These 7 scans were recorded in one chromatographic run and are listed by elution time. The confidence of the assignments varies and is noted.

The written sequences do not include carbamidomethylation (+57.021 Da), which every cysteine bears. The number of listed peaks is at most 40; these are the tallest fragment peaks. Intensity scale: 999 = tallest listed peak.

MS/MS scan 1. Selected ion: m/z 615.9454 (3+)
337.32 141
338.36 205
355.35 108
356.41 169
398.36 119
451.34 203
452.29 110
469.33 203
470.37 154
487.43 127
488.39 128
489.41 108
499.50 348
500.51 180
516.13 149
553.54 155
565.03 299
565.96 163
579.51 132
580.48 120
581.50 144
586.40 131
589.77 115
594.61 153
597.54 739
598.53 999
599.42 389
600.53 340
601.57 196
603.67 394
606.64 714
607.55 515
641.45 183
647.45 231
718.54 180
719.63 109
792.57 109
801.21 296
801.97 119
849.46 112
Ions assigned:
647.45,y6+
718.54,y7+ +A
849.46,y8+ +M
603.67,y11++ +PMQ
641.45,b5+
499.50,b8++ +PMQ
565.03,b9++ +M
801.21,b14++
719.63,y7+ 13C
Suggested sequence: M[Oxidation]RHEAPMQMASAQDAR
Probability correct: 75%
Next best: MRHEAPM[Oxidation]QMASAQDAR (confidence 15%)
Localization is not certain.

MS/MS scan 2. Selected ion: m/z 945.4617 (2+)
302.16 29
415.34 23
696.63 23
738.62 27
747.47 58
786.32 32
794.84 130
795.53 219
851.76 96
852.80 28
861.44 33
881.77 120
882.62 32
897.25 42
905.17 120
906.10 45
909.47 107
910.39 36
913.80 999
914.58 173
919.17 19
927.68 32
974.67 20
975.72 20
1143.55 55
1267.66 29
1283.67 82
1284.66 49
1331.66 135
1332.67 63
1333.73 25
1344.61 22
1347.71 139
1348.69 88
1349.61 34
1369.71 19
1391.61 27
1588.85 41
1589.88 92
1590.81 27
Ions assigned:
747.47,y6+
861.44,y7+ +N
974.67,y8+ +I
1347.71,y11+ +PM[Oxidation]E
738.62,y12++ +K
1588.85,y13+ +L
794.84,y13++
302.16,b2+ +[Acetyl]-MQ
415.34,b3+ +L
1143.55,b9+
1369.71,b11+ +PE
1348.69,y11+ 13C
Suggested sequence: [Acetyl]-MQLKPM[Oxidation]EINPEM[Oxidation]LNK
Probability correct: 90%

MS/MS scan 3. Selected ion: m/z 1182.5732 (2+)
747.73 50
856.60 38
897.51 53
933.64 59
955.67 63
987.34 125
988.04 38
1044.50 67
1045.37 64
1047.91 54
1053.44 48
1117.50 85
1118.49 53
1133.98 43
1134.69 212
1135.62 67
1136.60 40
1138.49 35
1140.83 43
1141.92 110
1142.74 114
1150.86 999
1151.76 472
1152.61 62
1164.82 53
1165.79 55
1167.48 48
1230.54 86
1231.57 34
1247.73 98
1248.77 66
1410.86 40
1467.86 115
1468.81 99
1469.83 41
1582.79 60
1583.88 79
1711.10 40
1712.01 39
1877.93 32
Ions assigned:
747.73,y6+
933.64,y8+ +GE
1134.69,y10+ +SN
1247.73,y11+ +I
1410.86,y12+ +Y
1467.86,y13+ +G
1582.79,y14+ +D
1711.10,y15+ +K
987.34,y17++ +M[Oxidation]D
897.51,b7+
1117.50,b9+ +GY
1230.54,b10+ +I
1877.93,b16+
1118.49,b9+ 13C
1135.62,y10+ 13C
1231.57,b10+ 13C
1248.77,y11+ 13C
1468.81,y13+ 13C
1712.01,y15+ 13C
Suggested sequence: IYDM[Oxidation]DKDGYISNGELFQVLK
Probability correct: 99%

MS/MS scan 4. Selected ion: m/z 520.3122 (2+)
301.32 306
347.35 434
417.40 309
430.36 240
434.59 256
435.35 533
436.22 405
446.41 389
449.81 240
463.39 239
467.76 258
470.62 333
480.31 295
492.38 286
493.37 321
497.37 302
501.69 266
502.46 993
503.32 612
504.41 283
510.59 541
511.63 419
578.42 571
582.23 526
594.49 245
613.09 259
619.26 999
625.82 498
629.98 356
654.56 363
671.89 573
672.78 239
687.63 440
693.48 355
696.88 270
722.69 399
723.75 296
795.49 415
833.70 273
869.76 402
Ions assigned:
347.35,y3+ +TVK
446.41,y4+ +V
722.69,y6+ +YL
869.76,y7+ +F
435.35,y7++
594.49,b5+
693.48,b6+ +V
463.39,b4-H2O+
Suggested sequence: GLFYLVTVK
Probability correct: 95%

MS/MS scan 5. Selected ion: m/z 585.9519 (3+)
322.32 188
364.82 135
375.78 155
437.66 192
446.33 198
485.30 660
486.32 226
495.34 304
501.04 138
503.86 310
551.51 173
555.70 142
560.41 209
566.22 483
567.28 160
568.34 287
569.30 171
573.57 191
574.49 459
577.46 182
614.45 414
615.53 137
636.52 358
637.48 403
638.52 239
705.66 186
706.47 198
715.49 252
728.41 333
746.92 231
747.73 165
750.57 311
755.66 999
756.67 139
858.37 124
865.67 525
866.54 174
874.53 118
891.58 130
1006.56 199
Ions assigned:
322.32,y2+ +FR
485.30,y3+ +Y
614.45,y4+ +E
728.41,y5+ +N
364.82,y5++
891.58,y6+ +Y
446.33,y6++
1006.56,y7+ +D
503.86,y7++
560.41,y8++ +L
755.66,y12++
637.48,b6+
750.57,b7+ +L
375.78,b7++
865.67,b8+ +D
636.52,b11++ +YNE
874.53,y6-NH3+
551.51,y8-H2O++
486.32,y3+ 13C
615.53,y4+ 13C
866.54,b8+ 13C
Suggested sequence: FVVGYALDYNEYFR
Probability correct: 99%

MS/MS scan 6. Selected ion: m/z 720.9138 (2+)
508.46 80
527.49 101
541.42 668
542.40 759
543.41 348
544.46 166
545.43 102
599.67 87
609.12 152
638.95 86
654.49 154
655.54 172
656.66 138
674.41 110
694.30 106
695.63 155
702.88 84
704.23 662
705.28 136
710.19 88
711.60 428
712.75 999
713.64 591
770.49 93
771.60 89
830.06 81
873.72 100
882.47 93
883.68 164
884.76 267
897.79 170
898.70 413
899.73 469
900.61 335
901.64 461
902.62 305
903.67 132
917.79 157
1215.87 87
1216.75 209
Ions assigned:
541.42,y5+
654.49,y6+ +L
711.60,y7+ +G
897.79,y8+ +W
544.46,b5+
Suggested sequence: LLSTEWGLPGLVR
Probability correct: 90%

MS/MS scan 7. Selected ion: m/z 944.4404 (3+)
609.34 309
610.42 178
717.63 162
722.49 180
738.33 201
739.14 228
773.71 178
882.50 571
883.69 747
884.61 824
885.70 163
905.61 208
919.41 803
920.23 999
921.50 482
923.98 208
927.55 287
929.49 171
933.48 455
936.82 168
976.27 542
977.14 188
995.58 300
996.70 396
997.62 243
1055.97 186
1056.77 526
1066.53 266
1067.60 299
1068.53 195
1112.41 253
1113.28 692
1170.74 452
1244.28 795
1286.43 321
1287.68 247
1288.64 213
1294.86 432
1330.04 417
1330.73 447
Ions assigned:
609.34,y5+
722.49,y6+ +L
882.50,y7+ +C
995.58,y8+ +L
1066.53,y9+ +A
1286.43,y11+ +GY
933.48,y16++
738.33,b14++
773.71,b15++ +A
883.69,b17++ +GY
919.41,b18++ +A
1055.97,b20++ +LC
1112.41,b21++ +L
Suggested sequence: RGEAIPEAAAMDYVAGYALCLDM[Oxidation]TAR
Probability correct: 90%

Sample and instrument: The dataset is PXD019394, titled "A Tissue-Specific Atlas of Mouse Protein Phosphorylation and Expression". This sample is of Mus musculus origin. The sample: run type: fraction series; material: brain; extract: whole proteome, in-gel tryptic digest; fraction: 11. Protein cleavage by trypsin. For these measurements the instrument was LTQ Orbitrap and fragmentation was done by CID. Low-resolution MS/MS; allow 0.5 m/z on fragment masses.